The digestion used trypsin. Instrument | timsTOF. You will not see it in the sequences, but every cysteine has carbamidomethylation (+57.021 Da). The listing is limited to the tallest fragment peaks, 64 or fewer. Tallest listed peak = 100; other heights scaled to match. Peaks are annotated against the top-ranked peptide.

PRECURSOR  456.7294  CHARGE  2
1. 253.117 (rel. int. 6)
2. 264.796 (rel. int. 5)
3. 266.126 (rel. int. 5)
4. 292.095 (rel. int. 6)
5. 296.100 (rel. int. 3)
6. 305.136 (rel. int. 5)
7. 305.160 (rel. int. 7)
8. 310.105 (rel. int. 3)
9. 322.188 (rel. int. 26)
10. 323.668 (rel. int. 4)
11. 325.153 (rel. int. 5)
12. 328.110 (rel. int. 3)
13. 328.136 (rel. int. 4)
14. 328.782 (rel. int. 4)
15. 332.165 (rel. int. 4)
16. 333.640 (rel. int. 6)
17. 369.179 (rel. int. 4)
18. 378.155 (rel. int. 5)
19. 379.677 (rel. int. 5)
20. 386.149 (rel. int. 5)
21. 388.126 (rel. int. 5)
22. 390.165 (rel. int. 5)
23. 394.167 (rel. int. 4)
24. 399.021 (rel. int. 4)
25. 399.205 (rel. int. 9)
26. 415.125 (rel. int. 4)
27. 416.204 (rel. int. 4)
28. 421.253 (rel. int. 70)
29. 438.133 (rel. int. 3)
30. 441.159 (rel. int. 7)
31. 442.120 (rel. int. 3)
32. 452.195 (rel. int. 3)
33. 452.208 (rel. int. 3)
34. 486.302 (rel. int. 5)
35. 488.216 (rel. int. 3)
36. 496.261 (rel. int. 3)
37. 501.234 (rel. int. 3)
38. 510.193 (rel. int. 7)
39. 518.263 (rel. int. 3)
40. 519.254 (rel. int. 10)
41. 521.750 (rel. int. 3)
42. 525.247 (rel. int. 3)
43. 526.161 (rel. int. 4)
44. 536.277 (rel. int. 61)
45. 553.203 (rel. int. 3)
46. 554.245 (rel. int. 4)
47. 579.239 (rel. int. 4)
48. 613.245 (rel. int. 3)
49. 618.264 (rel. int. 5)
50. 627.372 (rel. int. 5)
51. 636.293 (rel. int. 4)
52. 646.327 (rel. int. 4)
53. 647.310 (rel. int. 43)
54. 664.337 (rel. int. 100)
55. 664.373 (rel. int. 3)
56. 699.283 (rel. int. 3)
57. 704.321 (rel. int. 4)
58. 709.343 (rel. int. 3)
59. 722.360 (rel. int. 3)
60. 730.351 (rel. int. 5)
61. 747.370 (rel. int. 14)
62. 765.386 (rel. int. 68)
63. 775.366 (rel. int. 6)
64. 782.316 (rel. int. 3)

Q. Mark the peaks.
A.
322.188: y2
421.253: y3
536.277: y4
664.337: y5
765.386: y6
305.160: y2-NH3
518.263: y4-H2O
519.254: y4-NH3
646.327: y5-H2O
647.310: y5-NH3
323.668: y5-H2O^2
747.370: y6-H2O

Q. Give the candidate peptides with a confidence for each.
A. FTQDVFR (near certain)